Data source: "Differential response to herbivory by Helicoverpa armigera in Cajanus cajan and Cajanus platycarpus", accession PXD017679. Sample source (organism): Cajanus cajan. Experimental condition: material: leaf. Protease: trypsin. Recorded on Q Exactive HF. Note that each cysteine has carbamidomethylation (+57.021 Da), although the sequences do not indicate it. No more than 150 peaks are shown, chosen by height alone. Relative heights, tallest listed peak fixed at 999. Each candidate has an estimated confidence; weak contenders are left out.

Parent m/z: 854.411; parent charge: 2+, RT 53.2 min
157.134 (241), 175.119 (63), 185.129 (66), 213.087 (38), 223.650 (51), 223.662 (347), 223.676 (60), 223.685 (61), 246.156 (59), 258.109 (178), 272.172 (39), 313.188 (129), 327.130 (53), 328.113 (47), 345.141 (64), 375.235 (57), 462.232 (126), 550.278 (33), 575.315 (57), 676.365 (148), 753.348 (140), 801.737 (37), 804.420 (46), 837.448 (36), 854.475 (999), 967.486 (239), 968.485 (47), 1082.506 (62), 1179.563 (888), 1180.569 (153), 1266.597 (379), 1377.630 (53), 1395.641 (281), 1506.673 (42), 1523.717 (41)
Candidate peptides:
  AIQESPDYQTLSEAR (99%)
Backbone bonds with an ion: 12 of 14 | Source protein: oligopeptidase A (KK1_012667, A0A151THA9) | Position in protein: 189-203 | Organism: Cajanus cajan
Fragment matches:
* 1179.563 = y10
* 1266.597 = y11
* 1395.641 = y12
* 157.134 = a2
* 967.486 = y8
* 258.109 = int. QE
* 1180.569 = y10 isotope
* 676.365 = y6
* 753.348 = y13-18^2
* 313.188 = b3
* 462.232 = y4
* 185.129 = b2
* 345.141 = int. QES
* 175.119 = y1
* 1082.506 = y9
* 246.156 = y2
* 575.315 = y5
* 327.130 = int. QES-18
* 1377.630 = y12-18
* 968.485 = y8 isotope
* 804.420 = y7
* 1506.673 = y13-17
* 213.087 = int. PD